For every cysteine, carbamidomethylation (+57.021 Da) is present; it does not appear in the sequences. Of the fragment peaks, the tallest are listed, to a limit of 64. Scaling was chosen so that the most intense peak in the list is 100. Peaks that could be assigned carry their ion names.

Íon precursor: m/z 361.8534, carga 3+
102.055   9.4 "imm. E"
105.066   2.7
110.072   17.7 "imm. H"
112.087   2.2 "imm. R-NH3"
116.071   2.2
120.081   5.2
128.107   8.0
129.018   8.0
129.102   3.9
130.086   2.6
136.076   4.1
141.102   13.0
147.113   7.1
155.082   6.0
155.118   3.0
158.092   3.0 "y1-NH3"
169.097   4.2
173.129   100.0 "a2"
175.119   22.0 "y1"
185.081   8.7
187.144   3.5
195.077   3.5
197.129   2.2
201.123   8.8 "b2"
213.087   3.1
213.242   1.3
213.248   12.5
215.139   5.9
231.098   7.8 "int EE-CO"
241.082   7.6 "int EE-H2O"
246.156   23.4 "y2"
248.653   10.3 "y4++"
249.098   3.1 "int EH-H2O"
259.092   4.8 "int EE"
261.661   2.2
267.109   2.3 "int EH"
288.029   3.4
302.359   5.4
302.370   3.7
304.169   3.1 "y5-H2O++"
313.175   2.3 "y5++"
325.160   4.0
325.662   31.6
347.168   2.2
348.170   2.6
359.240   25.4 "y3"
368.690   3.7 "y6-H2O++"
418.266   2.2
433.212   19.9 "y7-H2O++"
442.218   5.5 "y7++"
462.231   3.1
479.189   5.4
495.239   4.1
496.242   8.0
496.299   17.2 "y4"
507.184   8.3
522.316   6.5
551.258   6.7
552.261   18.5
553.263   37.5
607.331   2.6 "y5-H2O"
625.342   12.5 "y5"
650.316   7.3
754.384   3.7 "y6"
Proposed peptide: SIEEEHLAR
Match confidence: confident, 99%
Mods: none | Elemental formula: C45H74N14O17 | Monoisotopic mass: 1082.5356 Da | Precursor mass error: +2.5 ppm | Backbone bonds with an ion: 7 of 8 | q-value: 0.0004 | Protein's organism: Legionella pneumophila | Neutral mass: 1082.538 Da | Residues whose order the peaks leave open: S1-I2

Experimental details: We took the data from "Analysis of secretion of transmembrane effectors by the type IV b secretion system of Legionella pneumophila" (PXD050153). Source species: Legionella pneumophila. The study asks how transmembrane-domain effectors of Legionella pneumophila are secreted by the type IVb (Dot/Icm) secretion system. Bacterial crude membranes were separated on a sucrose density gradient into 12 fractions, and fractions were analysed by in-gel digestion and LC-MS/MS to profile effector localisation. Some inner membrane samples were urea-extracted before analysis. The protease here was trypsin. Instrument and fragmentation method: Q Exactive, HCD.